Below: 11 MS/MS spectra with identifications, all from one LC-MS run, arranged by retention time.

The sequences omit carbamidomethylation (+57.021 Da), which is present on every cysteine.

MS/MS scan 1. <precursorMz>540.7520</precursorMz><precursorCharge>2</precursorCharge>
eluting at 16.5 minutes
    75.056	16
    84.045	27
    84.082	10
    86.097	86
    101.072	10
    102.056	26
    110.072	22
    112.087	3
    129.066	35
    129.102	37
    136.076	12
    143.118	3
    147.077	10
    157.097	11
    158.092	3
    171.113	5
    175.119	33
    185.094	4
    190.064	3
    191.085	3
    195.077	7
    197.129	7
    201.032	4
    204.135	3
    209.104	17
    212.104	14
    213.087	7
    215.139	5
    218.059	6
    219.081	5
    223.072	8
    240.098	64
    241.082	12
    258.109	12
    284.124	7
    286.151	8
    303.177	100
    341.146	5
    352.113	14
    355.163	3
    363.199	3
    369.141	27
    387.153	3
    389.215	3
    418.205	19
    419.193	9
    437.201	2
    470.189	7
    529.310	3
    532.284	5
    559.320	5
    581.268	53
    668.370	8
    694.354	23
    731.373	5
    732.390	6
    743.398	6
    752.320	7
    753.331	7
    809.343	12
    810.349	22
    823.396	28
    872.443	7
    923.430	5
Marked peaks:
175.119,y1+ +R
303.177,y2+ +Q
418.205,y3+ +D
581.268,y4+ +Y
694.354,y5+ +I
823.396,y6+ +E
258.109,b2+ +EQ
387.153,b3+ +E
158.092,y1-NH3+
286.151,y2-NH3+
240.098,b2-H2O+
241.082,b2-NH3+
369.141,b3-H2O+
102.056,a1+
84.045,immonium E-H2O
86.097,immonium L/I
101.072,immonium Q
112.087,immonium R-NH3
136.076,immonium Y
Likeliest peptide: EQEIYDQR
Confidence: 99%
Modified residues: none
Molecular formula: C45H69N13O18
Error: +1.0 ppm
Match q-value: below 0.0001
Order not fixed by the main ion series: E1-Q2

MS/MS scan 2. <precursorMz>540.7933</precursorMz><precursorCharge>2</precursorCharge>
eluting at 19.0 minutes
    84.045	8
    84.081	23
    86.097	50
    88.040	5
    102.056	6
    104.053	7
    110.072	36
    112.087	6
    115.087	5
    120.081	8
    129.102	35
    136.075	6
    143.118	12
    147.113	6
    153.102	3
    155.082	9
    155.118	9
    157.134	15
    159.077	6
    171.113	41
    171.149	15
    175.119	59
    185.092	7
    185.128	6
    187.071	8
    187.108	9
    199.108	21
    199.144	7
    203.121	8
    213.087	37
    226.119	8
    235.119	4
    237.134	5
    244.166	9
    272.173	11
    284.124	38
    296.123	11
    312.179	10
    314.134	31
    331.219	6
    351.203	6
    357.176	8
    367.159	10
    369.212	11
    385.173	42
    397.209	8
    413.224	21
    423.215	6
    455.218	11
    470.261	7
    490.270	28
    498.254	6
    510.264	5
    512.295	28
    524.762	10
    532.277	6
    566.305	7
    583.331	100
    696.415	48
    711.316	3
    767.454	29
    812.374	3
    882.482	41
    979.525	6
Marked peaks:
175.119,y1+ +R
312.179,y2+ +H
413.224,y3+ +T
512.295,y4+ +V
583.331,y5+ +A
696.415,y6+ +I
767.454,y7+ +A
882.482,y8+ +D
979.525,y9+ +P
490.270,y9++
199.108,b2+ +TP
314.134,b3+ +D
385.173,b4+ +A
498.254,b5+ +I
566.305,y5-NH3+
296.123,b3-H2O+
367.159,b4-H2O+
171.113,a2+
357.176,a4+
470.261,a5+
532.277,precursor-NH3++
157.134,internal-AI-CO
159.077,internal-DA-CO
185.092,internal-PD-CO
185.128,internal-AI
187.071,internal-DA
213.087,internal-PD
284.124,internal-PDA
397.209,internal-PDAI
86.097,immonium L/I
88.040,immonium D
110.072,immonium H
112.087,immonium R-NH3
Likeliest peptide: TPDAIAVTHR
Confidence: 99%
Modified residues: none
Molecular formula: C46H77N15O15
Error: -0.3 ppm
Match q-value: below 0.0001
Order not fixed by the main ion series: none

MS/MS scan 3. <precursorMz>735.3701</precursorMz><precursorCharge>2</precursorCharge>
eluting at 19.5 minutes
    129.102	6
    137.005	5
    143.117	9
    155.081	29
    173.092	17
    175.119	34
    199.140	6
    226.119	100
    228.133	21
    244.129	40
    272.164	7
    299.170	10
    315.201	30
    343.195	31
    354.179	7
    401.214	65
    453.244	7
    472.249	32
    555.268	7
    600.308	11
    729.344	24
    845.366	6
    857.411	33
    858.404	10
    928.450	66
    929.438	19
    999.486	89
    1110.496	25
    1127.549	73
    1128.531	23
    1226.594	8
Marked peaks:
175.119,y1+ +R
401.214,y3+ +PE
472.249,y4+ +A
600.308,y5+ +Q
729.344,y6+ +E
857.411,y7+ +Q
928.450,y8+ +A
999.486,y9+ +A
1127.549,y10+ +Q
1226.594,y11+ +V
173.092,b2+ +AT
244.129,b3+ +A
343.195,b4+ +V
1110.496,y10-NH3+
555.268,y10-H2O++
155.081,b2-H2O+
226.119,b3-H2O+
453.244,b5-H2O+
315.201,a4+
228.133,internal-VQ
299.170,internal-AVQ
Likeliest peptide: ATAVQAAQEQAPER
Confidence: 99%
Modified residues: none
Molecular formula: C60H100N20O23
Error: -0.9 ppm
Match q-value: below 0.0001
Order not fixed by the main ion series: A1-T2, P12-E13

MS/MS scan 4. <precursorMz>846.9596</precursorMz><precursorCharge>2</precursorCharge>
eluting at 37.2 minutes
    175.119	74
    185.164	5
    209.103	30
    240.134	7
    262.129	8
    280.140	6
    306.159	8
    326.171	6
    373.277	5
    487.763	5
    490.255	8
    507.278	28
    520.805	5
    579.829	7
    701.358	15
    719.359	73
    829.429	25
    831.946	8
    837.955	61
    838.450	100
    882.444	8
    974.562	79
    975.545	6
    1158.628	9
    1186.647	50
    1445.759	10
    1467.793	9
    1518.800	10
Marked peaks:
175.119,y1+ +R
974.562,y10+
1186.647,y12+ +PD
209.103,b2+ +HA
280.140,b3+ +A
507.278,b5+ +AR
719.359,b7+ +PD
487.763,b10++ +ALA
1158.628,b12+ +LA
1518.800,b16+
1467.793,y15-NH3+
262.129,b3-H2O+
490.255,b5-NH3+
837.955,precursor-H2O++
838.450,precursor-NH3++
Likeliest peptide: HAAARPDALALASSSVR
Confidence: 90%
Modified residues: none
Molecular formula: C71H121N25O23
Error: -1.2 ppm
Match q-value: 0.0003
Order not fixed by the main ion series: H1-A2, A4-R5, P6-D7, A8-A10, L11-A12, S13-V16

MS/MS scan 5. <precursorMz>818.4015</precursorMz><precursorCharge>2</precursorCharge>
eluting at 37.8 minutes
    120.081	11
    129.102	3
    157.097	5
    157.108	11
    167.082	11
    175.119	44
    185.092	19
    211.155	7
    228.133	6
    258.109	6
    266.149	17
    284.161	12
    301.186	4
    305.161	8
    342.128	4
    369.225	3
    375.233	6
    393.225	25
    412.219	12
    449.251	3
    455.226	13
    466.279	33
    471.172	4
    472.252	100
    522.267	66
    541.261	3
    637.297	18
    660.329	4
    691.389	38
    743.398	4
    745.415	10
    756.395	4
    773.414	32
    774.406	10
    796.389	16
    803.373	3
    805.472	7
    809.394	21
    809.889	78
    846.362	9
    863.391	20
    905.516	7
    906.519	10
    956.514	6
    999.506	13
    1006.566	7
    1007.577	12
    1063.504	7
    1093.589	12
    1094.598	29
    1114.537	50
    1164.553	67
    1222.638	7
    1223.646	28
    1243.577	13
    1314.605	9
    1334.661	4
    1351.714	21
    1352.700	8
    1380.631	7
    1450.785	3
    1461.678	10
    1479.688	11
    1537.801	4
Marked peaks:
175.119,y1+ +R
393.225,y3+ +AF
522.267,y4+ +E
637.297,y5+ +D
863.391,y7+ +PE
1063.504,y9+ +SI
1164.553,y10+ +T
1380.631,y12+ +TD
1479.688,y13+ +V
472.252,b4+
660.329,b6+ +TS
773.414,b7+ +I
999.506,b9+ +PE
1114.537,b10+ +D
1243.577,b11+ +E
1314.605,b12+ +A
1461.678,b13+ +F
157.108,y1-H2O+
305.161,y2-NH3+
846.362,y7-NH3+
455.226,b4-NH3+
756.395,b7-NH3+
745.415,a7+
809.394,precursor-H2O++
809.889,precursor-NH3++
342.128,internal-PED
471.172,internal-PEDE
120.081,immonium F
Likeliest peptide: RVTDTSIPEDEAFR
Confidence: 99%
Modified residues: none
Molecular formula: C69H110N20O26
Error: -1.0 ppm
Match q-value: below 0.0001
Order not fixed by the main ion series: T3-D4, P8-E9

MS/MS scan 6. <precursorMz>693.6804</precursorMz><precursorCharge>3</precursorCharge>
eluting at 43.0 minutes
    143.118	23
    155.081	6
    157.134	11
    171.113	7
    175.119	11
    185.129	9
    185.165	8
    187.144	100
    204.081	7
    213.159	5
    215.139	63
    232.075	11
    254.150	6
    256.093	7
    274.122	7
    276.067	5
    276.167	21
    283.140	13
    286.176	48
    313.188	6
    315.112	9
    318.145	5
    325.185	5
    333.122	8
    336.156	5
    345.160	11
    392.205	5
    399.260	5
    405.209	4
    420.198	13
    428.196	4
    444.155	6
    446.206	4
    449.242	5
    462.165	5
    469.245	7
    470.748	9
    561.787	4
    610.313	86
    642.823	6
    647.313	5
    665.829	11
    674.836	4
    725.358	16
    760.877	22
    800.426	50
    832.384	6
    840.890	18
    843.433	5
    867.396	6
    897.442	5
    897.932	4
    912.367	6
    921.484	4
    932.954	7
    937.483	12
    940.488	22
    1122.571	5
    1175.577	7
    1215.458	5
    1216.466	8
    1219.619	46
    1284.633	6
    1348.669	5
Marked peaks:
175.119,y1+ +R
276.167,y2+ +T
405.209,y3+ +E
800.426,y7+
937.483,y8+ +H
469.245,y8++
1122.571,y11+ +GGA
561.787,y11++
1219.619,y12+ +P
610.313,y12++
1348.669,y13+ +E
674.836,y13++
725.358,y14++ +T
760.877,y15++ +A
840.890,y16++ +C
897.442,y17++ +L
932.954,y18++ +A
215.139,b2+ +TI
286.176,b3+ +A
399.260,b4+ +L
392.205,y7-NH3++
665.829,y13-H2O++
832.384,y16-NH3++
187.144,a2+
155.081,internal-PG
157.134,internal-IA-CO
185.129,internal-IA
204.081,internal-CA-CO
232.075,internal-CA
274.122,internal-LC
283.140,internal-PNA
315.112,internal-CAT-H2O
333.122,internal-CAT
345.160,internal-ALC
420.198,internal-AHPN
446.206,internal-LCAT
462.165,internal-CATE
Likeliest peptide: TIALCATEPGGAHPNAIETR
Confidence: 99%
Modified residues: only the fixed ones
Molecular formula: C87H143N27O30S
Error: -1.0 ppm
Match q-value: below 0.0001
Order not fixed by the main ion series: T1-I2, G10-A12, P14-I17

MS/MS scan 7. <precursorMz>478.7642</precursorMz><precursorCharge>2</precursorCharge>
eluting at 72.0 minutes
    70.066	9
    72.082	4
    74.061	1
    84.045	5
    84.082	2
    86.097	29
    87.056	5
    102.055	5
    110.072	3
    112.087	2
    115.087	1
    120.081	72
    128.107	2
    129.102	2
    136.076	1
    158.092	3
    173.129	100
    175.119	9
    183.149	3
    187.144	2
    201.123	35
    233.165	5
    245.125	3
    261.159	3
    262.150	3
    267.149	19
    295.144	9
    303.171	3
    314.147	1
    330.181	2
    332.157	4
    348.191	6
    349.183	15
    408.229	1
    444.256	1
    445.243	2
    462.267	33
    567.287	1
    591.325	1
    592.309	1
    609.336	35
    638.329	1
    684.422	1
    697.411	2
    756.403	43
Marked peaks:
175.119,y1+ +R
262.150,y2+ +S
349.183,y3+ +S
462.267,y4+ +L
609.336,y5+ +F
756.403,y6+ +F
201.123,b2+ +SL
348.191,b3+ +F
158.092,y1-NH3+
245.125,y2-NH3+
332.157,y3-NH3+
444.256,y4-H2O+
445.243,y4-NH3+
591.325,y5-H2O+
592.309,y5-NH3+
330.181,b3-H2O+
173.129,a2+
233.165,internal-LF-CO
261.159,internal-LF
267.149,internal-FF-CO
295.144,internal-FF
408.229,internal-LFF
86.097,immonium L/I
112.087,immonium R-NH3
120.081,immonium F
Likeliest peptide: SLFFLSSR
Confidence: 99%
Modified residues: none
Molecular formula: C45H69N11O12
Error: +1.2 ppm
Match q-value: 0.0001
Order not fixed by the main ion series: S1-L2

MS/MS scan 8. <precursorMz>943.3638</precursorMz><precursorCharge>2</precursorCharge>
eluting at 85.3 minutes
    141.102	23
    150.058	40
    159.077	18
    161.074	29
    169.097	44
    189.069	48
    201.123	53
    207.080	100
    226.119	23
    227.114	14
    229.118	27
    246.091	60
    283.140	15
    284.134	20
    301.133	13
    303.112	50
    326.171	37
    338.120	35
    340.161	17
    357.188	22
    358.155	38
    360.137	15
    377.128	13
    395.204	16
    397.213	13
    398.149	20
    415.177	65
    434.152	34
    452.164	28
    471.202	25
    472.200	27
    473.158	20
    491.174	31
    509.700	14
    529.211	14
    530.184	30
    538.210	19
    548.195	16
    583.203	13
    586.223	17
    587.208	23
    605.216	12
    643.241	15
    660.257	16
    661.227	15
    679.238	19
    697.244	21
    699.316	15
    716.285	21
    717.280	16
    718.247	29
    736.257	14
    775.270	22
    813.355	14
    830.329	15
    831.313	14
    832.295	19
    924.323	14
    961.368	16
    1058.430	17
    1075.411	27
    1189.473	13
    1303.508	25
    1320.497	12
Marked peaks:
150.058,y1+ +M
207.080,y2+ +G
338.120,y3+ +M
452.164,y5+ +GG
583.203,y6+ +M
697.244,y8+ +GG
229.118,b2+ +DL
326.171,b3+ +P
397.213,b4+ +A
699.316,b8+
813.355,b10+ +GG
1058.430,b13+ +MGG
1189.473,b14+ +M
1303.508,b16+ +GG
189.069,y2-H2O+
201.123,a2+
226.119,internal-PAG
246.091,internal-GGM
283.140,internal-PAGG
303.112,internal-GGGM
340.161,internal-PAGGG
471.202,internal-PAGGGM
Likeliest peptide: DLPAGGGMGGMGGMGGMGGMGM
Confidence: 99%
Modified residues: none
Molecular formula: C72H120N22O25S6
Error: +0.6 ppm
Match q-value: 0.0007
Order not fixed by the main ion series: D1-L2, G5-M8, M11-G13

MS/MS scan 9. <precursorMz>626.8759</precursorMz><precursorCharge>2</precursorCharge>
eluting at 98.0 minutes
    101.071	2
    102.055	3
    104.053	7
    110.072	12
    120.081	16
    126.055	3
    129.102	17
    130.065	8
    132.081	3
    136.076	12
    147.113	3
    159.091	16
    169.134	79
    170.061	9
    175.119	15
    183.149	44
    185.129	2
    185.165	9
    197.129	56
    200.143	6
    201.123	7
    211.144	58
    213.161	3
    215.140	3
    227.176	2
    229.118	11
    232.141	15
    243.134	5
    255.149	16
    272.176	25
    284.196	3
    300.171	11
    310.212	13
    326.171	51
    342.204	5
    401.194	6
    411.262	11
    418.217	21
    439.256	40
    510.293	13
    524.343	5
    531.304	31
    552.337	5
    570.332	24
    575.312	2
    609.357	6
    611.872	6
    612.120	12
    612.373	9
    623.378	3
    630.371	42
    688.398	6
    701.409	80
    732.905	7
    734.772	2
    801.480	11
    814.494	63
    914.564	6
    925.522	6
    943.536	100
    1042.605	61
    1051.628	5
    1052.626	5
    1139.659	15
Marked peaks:
175.119,y1+ +R
232.141,y2+ +G
418.217,y3+ +W
531.304,y4+ +L
630.371,y5+ +V
701.409,y6+ +A
814.494,y7+ +L
943.536,y8+ +E
1042.605,y9+ +V
1139.659,y10+ +P
570.332,y10++
211.144,b2+ +LP
310.212,b3+ +V
439.256,b4+ +E
552.337,b5+ +L
623.378,b6+ +A
401.194,y3-NH3+
925.522,y8-H2O+
183.149,a2+
411.262,a4+
524.343,a5+
169.134,internal-PV-CO
185.129,internal-LA
185.165,internal-VL-CO
197.129,internal-PV
201.123,internal-VE-CO
213.161,internal-VL
215.140,internal-EL-CO
229.118,internal-VE
243.134,internal-EL
272.176,internal-LW-CO
284.196,internal-LAV
300.171,internal-LW
326.171,internal-PVE
342.204,internal-VEL
510.293,internal-PVELA
609.357,internal-PVELAV
102.055,immonium E
159.091,immonium W
Likeliest peptide: LPVELAVLWGR
Confidence: 99%
Modified residues: none
Molecular formula: C60H97N15O14
Error: +2.6 ppm
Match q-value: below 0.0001
Order not fixed by the main ion series: none

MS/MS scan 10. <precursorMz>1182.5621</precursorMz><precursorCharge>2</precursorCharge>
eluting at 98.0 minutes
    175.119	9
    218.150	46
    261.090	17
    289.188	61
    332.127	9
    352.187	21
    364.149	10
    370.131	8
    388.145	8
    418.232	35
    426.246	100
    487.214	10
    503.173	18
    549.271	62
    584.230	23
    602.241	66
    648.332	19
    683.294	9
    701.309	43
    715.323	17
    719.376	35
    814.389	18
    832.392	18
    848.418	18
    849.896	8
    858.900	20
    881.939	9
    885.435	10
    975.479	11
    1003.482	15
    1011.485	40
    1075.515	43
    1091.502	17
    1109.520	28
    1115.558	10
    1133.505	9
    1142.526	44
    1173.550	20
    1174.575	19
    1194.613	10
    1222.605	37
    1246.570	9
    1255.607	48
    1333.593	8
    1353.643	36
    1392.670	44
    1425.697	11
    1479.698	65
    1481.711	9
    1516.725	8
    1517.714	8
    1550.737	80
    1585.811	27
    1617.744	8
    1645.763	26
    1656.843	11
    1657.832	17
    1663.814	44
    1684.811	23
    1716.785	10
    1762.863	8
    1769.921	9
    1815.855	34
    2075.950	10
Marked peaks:
218.150,y2+ +AK
289.188,y3+ +A
418.232,y4+ +E
549.271,y5+ +M
648.332,y6+ +V
719.376,y7+ +A
848.418,y8+ +E
1011.485,y9+ +Y
1142.526,y10+ +M
1255.607,y11+ +L
1392.670,y12+ +H
1479.698,y13+ +S
1550.737,y14+ +A
1663.814,y15+ +L
1762.863,y16+ +V
881.939,y16++
1003.482,y19++ +GGE
1075.515,y21++ +SG
602.241,b7+
701.309,b8+ +V
814.389,b9+ +L
885.435,b10+ +A
1109.520,b12+ +SH
1222.605,b13+ +L
1353.643,b14+ +M
1516.725,b15+ +Y
1645.763,b16+ +E
1716.785,b17+ +A
858.900,b17++
1815.855,b18+ +V
2075.950,b20+ +ME
584.230,b7-H2O+
683.294,b8-H2O+
1091.502,b12-H2O+
849.896,b17-H2O++
1194.613,a13+
1173.550,precursor-H2O++
261.090,internal-ME
332.127,internal-MEA
364.149,internal-YEA
Likeliest peptide: VDSGGGEVLASHLMYEAVMEAAK
Confidence: 99%
Modified residues: none
Molecular formula: C101H162N26O35S2
Error: -1.7 ppm
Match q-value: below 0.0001
Order not fixed by the main ion series: V1-D2, S3-G4, G5-E7, A22-K23

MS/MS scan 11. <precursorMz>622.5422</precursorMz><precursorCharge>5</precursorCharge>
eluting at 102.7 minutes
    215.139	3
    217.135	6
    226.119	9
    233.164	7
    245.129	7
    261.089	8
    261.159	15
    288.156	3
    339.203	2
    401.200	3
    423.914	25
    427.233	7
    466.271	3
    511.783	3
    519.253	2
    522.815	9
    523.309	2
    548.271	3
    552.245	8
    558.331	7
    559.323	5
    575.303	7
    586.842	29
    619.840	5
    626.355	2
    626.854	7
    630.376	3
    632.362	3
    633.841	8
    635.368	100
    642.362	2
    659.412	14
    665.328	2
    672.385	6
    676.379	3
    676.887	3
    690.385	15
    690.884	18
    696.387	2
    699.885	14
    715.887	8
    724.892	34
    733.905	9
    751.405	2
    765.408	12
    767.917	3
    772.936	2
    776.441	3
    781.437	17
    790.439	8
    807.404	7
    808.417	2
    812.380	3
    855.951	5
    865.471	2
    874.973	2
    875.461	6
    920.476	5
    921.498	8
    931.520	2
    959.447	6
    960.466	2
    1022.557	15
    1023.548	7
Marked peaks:
931.520,y8+
466.271,y8++
522.815,y9++ +L
558.331,y10++ +A
586.842,y11++ +G
635.368,y12++ +P
423.914,y12+++
699.885,y13++ +E
765.408,y14++ +M
865.471,y16++ +SL
696.387,y19+++ +PFL
630.376,b6+
921.498,b9+ +PGH
1022.557,b10+ +T
511.783,b10++
633.841,b12++ +PF
690.385,b13++ +L
733.905,b14++ +S
790.439,b15++ +L
855.951,b16++ +M
920.476,b17++ +E
626.355,y12-H2O++
626.854,y12-NH3++
690.884,y13-H2O++
724.892,b14-H2O++
781.437,b15-H2O++
215.139,internal-LT
217.135,internal-PF-CO
226.119,internal-PGA
233.164,internal-LF-CO
245.129,internal-PF
261.089,internal-ME
261.159,internal-LF
339.203,internal-PGAL
Likeliest peptide: GLFGVRPGHTPFLSLMEPGALTLIESGRR
Confidence: 90%
Modified residues: none
Molecular formula: C140H226N40O38S
Error: +1.4 ppm
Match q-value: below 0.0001
Order not fixed by the main ion series: G1-R6, P7-H9, P11-F12, T22-R29

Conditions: The biological source of the sample is Myxococcus xanthus DK 1622. Conditions of this sample: strain: DK1622 derivative. enzyme=trypsin. Measurements were performed with Q Exactive as the instrument.